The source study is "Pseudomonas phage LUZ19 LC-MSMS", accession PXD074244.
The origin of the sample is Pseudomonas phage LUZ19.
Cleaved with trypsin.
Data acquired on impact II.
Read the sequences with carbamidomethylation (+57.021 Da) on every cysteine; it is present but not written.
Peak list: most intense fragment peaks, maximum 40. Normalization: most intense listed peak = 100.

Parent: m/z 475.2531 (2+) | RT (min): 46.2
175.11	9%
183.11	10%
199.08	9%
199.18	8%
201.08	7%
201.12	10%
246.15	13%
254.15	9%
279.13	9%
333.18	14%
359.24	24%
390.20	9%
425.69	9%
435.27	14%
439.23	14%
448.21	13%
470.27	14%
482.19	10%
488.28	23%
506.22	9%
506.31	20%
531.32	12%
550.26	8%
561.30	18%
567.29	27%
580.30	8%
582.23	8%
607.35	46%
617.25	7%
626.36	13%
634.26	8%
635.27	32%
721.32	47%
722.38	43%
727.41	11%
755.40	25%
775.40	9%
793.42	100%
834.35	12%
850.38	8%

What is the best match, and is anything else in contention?
GVADTAFIR
Confidence in the match: 99%
Other contenders: none in contention

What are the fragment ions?
y7 (793.42) | y5 (607.35) | y6 (722.38) | y4 (506.31) | y3 (435.27)